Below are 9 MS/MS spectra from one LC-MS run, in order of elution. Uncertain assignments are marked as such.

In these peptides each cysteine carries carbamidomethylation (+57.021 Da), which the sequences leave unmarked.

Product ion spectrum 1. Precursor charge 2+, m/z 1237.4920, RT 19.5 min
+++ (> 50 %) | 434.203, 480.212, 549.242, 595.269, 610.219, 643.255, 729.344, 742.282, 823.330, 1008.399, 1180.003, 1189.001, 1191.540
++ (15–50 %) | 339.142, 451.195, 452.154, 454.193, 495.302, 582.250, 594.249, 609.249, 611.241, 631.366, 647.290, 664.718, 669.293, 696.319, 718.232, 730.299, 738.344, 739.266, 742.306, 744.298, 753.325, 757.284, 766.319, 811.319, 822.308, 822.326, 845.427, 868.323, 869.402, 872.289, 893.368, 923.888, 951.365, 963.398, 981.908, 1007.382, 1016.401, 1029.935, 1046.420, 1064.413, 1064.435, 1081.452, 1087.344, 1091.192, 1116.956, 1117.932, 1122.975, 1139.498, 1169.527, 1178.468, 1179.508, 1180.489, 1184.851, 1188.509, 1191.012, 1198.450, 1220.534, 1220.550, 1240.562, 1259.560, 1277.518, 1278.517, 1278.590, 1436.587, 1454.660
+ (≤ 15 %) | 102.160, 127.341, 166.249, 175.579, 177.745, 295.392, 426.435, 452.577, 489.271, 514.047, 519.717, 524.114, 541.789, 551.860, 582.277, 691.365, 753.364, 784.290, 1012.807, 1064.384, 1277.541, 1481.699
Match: GGGAGGSS[Phospho]VGTGGGGTGGVGGGAGSEDSGDR (confidence 0.50) / GGGAGGS[Phospho]SVGTGGGGTGGVGGGAGSEDSGDR (confidence 0.35) / something else (confidence 0.15)
The site of the modification is ambiguous.
Fragment matches, assuming the first:
* 434.203 = y4
* 822.326 = y8
* 893.368 = y9
* 1007.382 = y11
* 1064.413 = y12
* 1220.534 = y14
* 1277.541 = y15
* 1180.489 = y29²⁺
* 868.323 = b11
* 1046.420 = y12-H2O
* 766.319 = y19-H2O²⁺
* 923.888 = y23-NH3²⁺
* 339.142 = b6-H2O
* 669.293 = b10-H3PO4
* 1188.509 = parent-H3PO4²⁺
* 1189.001 = parent-H3PO4²⁺+i

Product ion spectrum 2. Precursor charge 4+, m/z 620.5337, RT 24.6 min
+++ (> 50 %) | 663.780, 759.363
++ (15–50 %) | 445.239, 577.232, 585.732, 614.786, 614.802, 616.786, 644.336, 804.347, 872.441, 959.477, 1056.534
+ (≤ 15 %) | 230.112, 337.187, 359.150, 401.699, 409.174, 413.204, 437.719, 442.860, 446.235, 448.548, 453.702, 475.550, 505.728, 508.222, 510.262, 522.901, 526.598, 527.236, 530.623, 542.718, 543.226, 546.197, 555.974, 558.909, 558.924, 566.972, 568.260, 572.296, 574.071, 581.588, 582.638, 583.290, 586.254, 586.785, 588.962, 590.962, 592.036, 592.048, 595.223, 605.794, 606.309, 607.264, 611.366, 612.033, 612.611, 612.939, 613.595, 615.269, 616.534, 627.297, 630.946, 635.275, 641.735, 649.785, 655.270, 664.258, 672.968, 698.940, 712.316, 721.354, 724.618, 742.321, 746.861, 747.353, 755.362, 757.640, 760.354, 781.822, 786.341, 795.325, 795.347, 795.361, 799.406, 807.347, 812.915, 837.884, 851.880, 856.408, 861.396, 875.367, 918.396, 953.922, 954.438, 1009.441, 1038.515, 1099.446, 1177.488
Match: RQLSHDHES[Phospho]VGPPSLDAQPNSK (confidence 0.60) / RQLS[Phospho]HDHESVGPPSLDAQPNSK (confidence 0.35)
The site of the modification is ambiguous.
Fragment matches, assuming the first:
* 445.239 = y4
* 644.336 = y6
* 759.363 = y7
* 872.441 = y8
* 959.477 = y9
* 1056.534 = y10
* 581.588 = y16³⁺
* 437.719 = b7²⁺
* 585.732 = b9²⁺
* 635.275 = b10²⁺
* 663.780 = b11²⁺
* 442.860 = b11³⁺
* 712.316 = b12²⁺
* 804.347 = b14²⁺
* 918.396 = b16²⁺
* 612.611 = b16³⁺
* 953.922 = b17²⁺
* 627.297 = y6-NH3
* 1038.515 = y10-H2O
* 856.408 = b7-H2O
* 577.232 = b9-NH3²⁺
* 614.802 = b11-H3PO4²⁺
* 655.270 = b11-NH3²⁺
* 755.362 = b14-H3PO4²⁺
* 795.347 = b14-H2O²⁺
* 851.880 = b15-H2O²⁺
* 1009.441 = b18-NH3²⁺
* 413.204 = int. PSLD

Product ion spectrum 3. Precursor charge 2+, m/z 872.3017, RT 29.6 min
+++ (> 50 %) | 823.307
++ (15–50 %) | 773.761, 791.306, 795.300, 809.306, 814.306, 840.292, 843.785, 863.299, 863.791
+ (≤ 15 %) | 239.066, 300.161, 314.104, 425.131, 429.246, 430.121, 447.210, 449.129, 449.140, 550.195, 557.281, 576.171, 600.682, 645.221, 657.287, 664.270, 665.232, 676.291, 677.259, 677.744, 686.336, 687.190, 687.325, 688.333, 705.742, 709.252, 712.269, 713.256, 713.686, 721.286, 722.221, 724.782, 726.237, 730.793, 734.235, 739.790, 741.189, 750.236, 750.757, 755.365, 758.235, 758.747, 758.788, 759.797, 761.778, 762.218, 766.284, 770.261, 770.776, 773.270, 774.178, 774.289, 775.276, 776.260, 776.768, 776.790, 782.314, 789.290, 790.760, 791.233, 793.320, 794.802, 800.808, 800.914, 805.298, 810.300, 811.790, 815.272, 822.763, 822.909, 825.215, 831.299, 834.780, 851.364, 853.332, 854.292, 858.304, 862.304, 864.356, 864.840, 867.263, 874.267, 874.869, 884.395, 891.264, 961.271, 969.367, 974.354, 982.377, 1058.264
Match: no reliable match

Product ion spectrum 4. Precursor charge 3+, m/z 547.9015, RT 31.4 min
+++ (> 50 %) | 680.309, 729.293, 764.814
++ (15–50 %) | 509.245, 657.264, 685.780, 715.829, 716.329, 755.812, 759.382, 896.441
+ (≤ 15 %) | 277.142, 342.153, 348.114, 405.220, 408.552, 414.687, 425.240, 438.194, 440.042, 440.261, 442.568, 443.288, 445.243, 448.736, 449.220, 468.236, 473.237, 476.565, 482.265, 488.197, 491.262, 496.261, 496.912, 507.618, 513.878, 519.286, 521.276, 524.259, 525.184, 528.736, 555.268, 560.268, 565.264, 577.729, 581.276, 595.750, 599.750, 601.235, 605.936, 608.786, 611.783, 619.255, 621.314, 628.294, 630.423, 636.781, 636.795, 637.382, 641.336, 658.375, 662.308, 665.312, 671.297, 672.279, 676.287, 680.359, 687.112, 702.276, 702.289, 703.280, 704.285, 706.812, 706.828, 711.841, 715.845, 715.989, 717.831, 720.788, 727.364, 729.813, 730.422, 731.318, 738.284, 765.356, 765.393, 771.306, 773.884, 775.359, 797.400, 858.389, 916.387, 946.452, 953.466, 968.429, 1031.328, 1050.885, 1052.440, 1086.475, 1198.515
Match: no confident match

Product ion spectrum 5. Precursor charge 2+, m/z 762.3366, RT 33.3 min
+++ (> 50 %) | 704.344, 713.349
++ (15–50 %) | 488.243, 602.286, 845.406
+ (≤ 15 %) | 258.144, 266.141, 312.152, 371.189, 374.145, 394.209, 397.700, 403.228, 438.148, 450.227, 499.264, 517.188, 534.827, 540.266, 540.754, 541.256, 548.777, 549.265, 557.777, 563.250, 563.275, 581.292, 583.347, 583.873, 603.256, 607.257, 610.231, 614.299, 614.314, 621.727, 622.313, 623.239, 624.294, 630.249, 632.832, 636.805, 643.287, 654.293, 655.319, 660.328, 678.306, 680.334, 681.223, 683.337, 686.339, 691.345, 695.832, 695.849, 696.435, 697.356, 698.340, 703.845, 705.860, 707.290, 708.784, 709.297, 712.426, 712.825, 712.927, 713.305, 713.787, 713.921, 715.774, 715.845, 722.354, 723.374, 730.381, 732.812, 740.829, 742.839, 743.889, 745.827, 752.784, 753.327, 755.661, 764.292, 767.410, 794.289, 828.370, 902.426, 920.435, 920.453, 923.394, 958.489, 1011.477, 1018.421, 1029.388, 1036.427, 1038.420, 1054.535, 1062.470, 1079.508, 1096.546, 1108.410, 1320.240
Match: [Gln->pyro-Glu]-QSLSS[Phospho]IDKNPSER (confidence 0.70) / [Gln->pyro-Glu]-QSLS[Phospho]SIDKNPSER (confidence 0.25)
The site of the modification is ambiguous.
Fragment matches, assuming the first:
* 488.243 = y4
* 602.286 = y5
* 730.381 = y6
* 845.406 = y7
* 958.489 = y8
* 563.250 = y9²⁺
* 312.152 = b3
* 794.289 = b7
* 1036.427 = b9
* 557.777 = y10-H3PO4²⁺
* 614.314 = y11-H3PO4²⁺
* 654.293 = y11-H2O²⁺
* 581.292 = b6-H3PO4
* 1018.421 = b9-H2O
* 713.349 = parent-H3PO4²⁺
* 753.327 = parent-H2O²⁺

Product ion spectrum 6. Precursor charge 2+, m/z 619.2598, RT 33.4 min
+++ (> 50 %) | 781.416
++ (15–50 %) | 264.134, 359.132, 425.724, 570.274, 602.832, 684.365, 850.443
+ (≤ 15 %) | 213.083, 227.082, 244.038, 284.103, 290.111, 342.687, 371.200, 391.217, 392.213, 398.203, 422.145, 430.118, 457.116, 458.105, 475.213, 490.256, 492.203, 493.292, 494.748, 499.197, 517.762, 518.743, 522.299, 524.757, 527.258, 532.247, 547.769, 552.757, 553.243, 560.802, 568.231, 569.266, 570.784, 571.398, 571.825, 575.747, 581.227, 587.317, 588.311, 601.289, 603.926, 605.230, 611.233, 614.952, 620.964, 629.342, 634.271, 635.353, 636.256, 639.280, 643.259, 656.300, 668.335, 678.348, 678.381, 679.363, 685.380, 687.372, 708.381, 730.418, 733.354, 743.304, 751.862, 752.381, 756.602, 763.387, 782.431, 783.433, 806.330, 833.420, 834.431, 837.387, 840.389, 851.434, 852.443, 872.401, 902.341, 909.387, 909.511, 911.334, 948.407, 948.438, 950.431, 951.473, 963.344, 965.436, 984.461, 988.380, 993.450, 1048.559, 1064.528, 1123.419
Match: MS[Phospho]SASVTAFEK (confidence 0.35) / something else (confidence 0.65)
Fragment matches:
* 781.416 = y7
* 852.443 = y8
* 457.116 = b4
* 763.387 = y7-H2O
* 834.431 = y8-H2O
* 359.132 = b4-H3PO4
* 993.450 = b10-H3PO4
* 570.274 = parent-H3PO4²⁺

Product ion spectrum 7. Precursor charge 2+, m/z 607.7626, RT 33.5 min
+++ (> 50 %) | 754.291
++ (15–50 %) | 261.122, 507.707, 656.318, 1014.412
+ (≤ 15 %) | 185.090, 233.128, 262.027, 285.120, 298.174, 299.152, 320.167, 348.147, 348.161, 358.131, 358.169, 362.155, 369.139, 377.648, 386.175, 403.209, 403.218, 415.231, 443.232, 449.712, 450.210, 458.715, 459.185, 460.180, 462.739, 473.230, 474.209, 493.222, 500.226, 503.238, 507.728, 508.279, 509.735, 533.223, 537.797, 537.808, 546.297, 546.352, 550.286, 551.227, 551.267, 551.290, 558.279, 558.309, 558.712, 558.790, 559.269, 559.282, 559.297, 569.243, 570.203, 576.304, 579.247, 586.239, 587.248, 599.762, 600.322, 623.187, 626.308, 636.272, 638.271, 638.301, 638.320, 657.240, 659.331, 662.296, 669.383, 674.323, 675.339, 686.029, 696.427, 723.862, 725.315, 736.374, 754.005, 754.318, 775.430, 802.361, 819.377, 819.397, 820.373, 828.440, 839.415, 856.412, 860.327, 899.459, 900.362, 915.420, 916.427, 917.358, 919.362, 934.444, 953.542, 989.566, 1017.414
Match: LSPYPSS[Phospho]PMR (confidence 0.95) / LSPYPS[Phospho]SPMR (confidence 0.05)
The site of the modification is ambiguous.
Share of listed intensity explained: 67%
Fragment matches, assuming the first:
* 403.209 = y3
* 570.203 = y4
* 657.240 = y5
* 754.291 = y6
* 377.648 = y6²⁺
* 917.358 = y7
* 459.185 = y7²⁺
* 1014.412 = y8
* 507.707 = y8²⁺
* 551.227 = y9²⁺
* 298.174 = b3
* 559.269 = y5-H3PO4
* 656.318 = y6-H3PO4
* 369.139 = y6-NH3²⁺
* 819.377 = y7-H3PO4
* 916.427 = y8-H3PO4
* 458.715 = y8-H3PO4²⁺
* 443.232 = b4-H2O
* 558.790 = parent-H3PO4²⁺
* 185.090 = int. SP
* 233.128 = int. PY-CO
* 261.122 = int. PY

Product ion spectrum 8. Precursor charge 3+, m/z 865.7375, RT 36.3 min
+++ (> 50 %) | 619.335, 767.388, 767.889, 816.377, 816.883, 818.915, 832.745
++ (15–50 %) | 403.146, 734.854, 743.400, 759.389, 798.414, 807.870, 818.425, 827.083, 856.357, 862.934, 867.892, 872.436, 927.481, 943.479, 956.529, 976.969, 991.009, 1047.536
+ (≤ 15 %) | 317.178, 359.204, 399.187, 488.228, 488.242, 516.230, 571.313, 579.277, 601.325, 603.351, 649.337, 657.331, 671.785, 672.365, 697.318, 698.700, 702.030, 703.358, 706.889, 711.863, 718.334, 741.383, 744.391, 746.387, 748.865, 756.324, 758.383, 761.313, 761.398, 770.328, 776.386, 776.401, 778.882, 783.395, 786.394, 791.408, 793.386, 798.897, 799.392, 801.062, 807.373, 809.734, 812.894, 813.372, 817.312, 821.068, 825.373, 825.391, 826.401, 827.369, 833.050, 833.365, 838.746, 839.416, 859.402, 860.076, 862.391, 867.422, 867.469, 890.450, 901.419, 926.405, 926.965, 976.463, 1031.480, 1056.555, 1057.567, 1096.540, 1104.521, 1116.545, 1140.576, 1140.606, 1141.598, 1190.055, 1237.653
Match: no confident match

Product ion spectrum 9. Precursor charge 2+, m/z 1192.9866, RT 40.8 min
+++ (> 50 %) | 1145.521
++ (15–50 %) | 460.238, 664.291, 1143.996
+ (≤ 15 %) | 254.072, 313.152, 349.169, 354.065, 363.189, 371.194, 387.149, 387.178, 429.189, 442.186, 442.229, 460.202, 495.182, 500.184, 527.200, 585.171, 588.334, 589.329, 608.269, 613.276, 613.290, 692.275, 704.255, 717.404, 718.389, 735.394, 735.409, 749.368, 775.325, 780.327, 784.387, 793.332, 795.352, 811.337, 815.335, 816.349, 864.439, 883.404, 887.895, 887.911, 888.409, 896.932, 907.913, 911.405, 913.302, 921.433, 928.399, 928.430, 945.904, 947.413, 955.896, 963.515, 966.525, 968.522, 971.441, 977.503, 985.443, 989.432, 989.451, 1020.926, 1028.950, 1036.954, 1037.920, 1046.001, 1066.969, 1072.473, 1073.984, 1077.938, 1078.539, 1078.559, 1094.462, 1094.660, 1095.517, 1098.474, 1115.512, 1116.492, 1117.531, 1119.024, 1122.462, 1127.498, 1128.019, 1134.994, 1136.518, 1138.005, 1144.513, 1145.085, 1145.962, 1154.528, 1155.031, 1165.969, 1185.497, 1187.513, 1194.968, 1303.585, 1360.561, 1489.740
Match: VIS[Phospho]DSESDIGGS[Phospho]DVEFKPDTK (confidence 0.95)
Share of listed intensity explained: 23%
Fragment matches:
* 363.189 = y3
* 460.238 = y4
* 588.334 = y5
* 735.409 = y6
* 864.439 = y7
* 963.515 = y8
* 1078.539 = y9
* 945.904 = y17²⁺
* 495.182 = b4
* 913.302 = b8
* 442.229 = y4-H2O
* 717.404 = y6-H2O
* 718.389 = y6-NH3
* 1489.740 = y14-H3PO4
* 896.932 = y17-H3PO4²⁺
* 1037.920 = y19-H3PO4²⁺
* 1094.462 = y20-H3PO4²⁺
* 613.276 = b6-H3PO4
* 815.335 = b8-H3PO4
* 928.430 = b9-H3PO4
* 985.443 = b10-H3PO4
* 1143.996 = parent-H3PO4²⁺

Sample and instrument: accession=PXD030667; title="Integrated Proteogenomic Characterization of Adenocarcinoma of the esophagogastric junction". The biological material was derived from Homo sapiens. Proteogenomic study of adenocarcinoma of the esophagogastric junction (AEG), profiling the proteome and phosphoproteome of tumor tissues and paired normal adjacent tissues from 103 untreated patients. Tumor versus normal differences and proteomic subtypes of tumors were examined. Digested with trypsin. Spectrometer: autoflex.